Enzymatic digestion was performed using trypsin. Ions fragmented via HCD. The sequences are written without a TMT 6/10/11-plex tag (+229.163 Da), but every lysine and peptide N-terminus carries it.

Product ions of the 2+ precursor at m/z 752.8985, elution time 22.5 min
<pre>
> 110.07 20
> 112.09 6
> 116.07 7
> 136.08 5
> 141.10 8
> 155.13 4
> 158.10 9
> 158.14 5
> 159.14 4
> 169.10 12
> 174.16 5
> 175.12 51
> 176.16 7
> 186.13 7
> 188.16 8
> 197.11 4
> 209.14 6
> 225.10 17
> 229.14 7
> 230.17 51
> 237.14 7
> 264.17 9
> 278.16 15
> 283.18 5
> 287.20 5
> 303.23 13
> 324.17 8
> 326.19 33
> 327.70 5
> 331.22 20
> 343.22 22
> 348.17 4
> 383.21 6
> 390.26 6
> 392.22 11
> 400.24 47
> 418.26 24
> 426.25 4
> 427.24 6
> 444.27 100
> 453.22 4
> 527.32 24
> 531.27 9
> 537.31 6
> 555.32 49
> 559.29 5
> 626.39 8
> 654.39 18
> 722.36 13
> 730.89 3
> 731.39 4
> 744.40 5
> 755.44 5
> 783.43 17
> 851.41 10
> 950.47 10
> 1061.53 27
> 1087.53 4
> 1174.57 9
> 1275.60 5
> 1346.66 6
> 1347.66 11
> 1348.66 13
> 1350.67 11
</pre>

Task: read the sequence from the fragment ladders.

The 2+ precursor at m/z 752.8985 corresponds to a neutral mass of 1503.782 Da.

y ladder, read from the C-terminal end, beginning with water plus a proton (19.018):
y1 175.12: +156.10 = R
y3 343.22: +168.10 = a gap consistent with A + P
y4 444.27: +101.05 = T
y5 559.29: +115.02 = D
y6 722.36: +163.07 = Y
y7 851.41: +129.05 = E
y8 950.47: +99.06 = V
y9 1087.53: +137.06 = H
y10 1174.57: +87.04 = S
Step from the last y ion to MH+: 330.22 = T with the terminal +229.16

The b series is read from the N-terminus and starts from a proton (1.007):
b1 331.22: +330.21 = T with the terminal +229.16
b2 418.26: +87.04 = S
b3 555.32: +137.06 = H
b4 654.39: +99.07 = V
b5 783.43: +129.04 = E
b7 1061.53: +278.10 = a gap consistent with D + Y, or F + M

Result: TSHVEYDT[gap 168.10]R, incomplete where a mass is shown.

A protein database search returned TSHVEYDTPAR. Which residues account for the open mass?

PA accounts for the 168.10 gap (calc. 168.090).
Calculated mass 1503.752 Da; observed 1503.782 Da.

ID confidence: highly likely
Fragment annotation:
m/z 110.07: immonium H
m/z 112.09: immonium R-NH3
m/z 136.08: immonium Y
m/z 141.10: int PA-CO
m/z 158.10: y1-NH3
m/z 169.10: int PA
m/z 175.12: y1
m/z 197.11: int SH-CO
m/z 209.14: int HV-CO
m/z 225.10: int SH
m/z 229.14: y2-NH3
m/z 230.17: tag ion
m/z 237.14: int HV
m/z 303.23: a1
m/z 324.17: int SHV
m/z 326.19: y3-NH3
m/z 331.22: b1
m/z 343.22: y3
m/z 390.26: a2
m/z 392.22: b5²⁺
m/z 418.26: b2
m/z 426.25: y4-H2O
m/z 427.24: y4-NH3
m/z 444.27: y4
m/z 453.22: int SHVE
m/z 527.32: a3
m/z 531.27: b7²⁺
m/z 537.31: b3-H2O
m/z 555.32: b3
m/z 559.29: y5
m/z 626.39: a4
m/z 654.39: b4
m/z 722.36: y6
m/z 755.44: a5
m/z 783.43: b5
m/z 851.41: y7
m/z 950.47: y8
m/z 1061.53: b7
m/z 1087.53: y9
m/z 1174.57: y10